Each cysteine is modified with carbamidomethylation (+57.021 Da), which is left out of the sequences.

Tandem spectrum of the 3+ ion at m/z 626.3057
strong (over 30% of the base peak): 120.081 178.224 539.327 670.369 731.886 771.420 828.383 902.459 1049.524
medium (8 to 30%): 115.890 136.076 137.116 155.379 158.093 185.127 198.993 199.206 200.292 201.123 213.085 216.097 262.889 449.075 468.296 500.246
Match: NATNVEQAFMTMAAEIK[Label:13C(6)15N(2)]
Probability correct: 0.90
Could also be: -
PTMs: a heavy SILAC label on K17
Molecular formula: C73[13C]6H129N19[15N]2O27S2
Calculated mass: 1875.8950 Da
Error: +0.1 ppm
Explained intensity: 66%
Bond coverage: 7 of 16
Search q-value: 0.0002
Order not shown by the fragments: N1-V5, E6-A8, A14-K17
Fragment assignments: 468.296 -> y4, 539.327 -> y5 +A, 670.369 -> y6 +M, 771.420 -> y7 +T, 902.459 -> y8 +M, 1049.524 -> y9 +F, 500.246 -> b5, 828.383 -> b8 +EQA, 137.116 -> y1-H2O, 158.093 -> a2, 216.097 -> int TN, 120.081 -> F immonium

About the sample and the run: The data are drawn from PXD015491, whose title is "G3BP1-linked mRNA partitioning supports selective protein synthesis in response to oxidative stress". Sample origin: Homo sapiens. Recorded for this sample: strain: PC-3; material: cells; extract: streptavidin pull-down of APEX-biotinylated proteins; silac mix: light empty-vector APEX control and heavy APEX-G3BP1. Proteins were cut into peptides with trypsin. Mass spectrometer: Orbitrap Fusion Lumos. Fragmentation method: HCD.